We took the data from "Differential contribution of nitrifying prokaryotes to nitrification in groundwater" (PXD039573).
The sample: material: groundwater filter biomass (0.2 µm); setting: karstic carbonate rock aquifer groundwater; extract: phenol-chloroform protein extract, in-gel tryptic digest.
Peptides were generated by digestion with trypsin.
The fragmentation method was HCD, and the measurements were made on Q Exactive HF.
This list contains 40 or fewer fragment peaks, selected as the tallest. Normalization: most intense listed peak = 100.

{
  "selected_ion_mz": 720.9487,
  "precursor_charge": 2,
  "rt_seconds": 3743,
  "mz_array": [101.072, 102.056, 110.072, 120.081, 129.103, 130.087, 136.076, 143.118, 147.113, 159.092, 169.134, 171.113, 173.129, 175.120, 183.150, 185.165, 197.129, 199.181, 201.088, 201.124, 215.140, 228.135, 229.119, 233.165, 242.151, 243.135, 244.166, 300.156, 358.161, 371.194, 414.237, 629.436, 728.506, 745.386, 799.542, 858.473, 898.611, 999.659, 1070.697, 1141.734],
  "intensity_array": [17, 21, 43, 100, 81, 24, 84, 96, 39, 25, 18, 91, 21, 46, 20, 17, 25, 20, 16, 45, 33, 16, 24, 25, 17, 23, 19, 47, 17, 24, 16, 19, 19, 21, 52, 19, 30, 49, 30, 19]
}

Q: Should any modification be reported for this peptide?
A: No, none to report.

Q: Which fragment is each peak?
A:
Imm-E: 102.056
y1-H2O: 129.103
y1-NH3: 130.087
a2: 143.118
y1: 147.113
b2: 171.113
int VAA: 242.151
b3: 300.156
b4: 371.194
y6: 629.436
y7: 728.506
y8: 799.542
y9: 898.611
y10: 999.659
y11: 1070.697
y12: 1141.734

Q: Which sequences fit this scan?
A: GIEAATVAVVAALKK (0.99)

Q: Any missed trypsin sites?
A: 1 missed: after K14.

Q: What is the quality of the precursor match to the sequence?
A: The computed m/z is 720.9429; the error is therefore +8.1 ppm.